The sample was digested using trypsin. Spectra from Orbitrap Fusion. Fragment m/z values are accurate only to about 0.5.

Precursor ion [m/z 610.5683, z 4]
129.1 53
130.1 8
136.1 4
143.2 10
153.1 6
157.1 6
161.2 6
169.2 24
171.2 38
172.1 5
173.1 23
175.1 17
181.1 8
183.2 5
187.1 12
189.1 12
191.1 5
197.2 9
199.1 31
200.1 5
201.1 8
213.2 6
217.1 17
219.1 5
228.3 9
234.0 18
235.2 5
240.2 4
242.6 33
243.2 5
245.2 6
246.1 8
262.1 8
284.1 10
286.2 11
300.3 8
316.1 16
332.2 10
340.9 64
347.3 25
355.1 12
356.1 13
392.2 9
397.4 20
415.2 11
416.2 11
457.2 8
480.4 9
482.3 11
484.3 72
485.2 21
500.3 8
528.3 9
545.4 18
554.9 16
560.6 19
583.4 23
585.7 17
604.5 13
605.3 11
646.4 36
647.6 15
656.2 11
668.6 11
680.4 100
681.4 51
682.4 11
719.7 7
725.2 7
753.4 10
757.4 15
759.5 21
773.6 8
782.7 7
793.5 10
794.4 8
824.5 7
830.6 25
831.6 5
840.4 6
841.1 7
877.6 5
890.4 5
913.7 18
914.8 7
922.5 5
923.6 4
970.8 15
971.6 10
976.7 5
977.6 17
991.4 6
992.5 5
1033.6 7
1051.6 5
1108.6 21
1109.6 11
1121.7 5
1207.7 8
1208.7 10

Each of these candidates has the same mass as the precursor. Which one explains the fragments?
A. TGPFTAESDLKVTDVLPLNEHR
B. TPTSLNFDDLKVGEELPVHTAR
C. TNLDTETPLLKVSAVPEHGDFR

Answer: B
Matched b and y fragment ions: 7 for A, 28 for B and 9 for C.

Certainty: 99%
What each peak is:
m/z 680.4: y6
m/z 484.3: y4
m/z 340.9: y6^2+
m/z 681.4: y6 13C
m/z 171.2: a2
m/z 242.6: y4^2+
m/z 199.1: b2
m/z 347.3: y3
m/z 583.4: y5
m/z 485.2: y4 13C
m/z 759.5: b14^2+
m/z 1108.6: y10
m/z 397.4: y7^2+ or y11-18^3+
m/z 560.6: y15^3+
m/z 913.7: y16^2+
m/z 175.1: y1
m/z 970.8: y17^2+
m/z 604.5: y11^2+
m/z 668.6: y12^2+
m/z 1109.6: y10 13C
m/z 482.3: b5-18
m/z 793.5: y7
m/z 1207.7: y11
m/z 181.1: b2-18
m/z 500.3: b5
m/z 300.3: b3
m/z 246.1: y2
m/z 725.2: y13^2+
m/z 1033.6: y9-18
m/z 991.4: b9
m/z 922.5: y8
m/z 1051.6: y9
m/z 992.5: b9 13C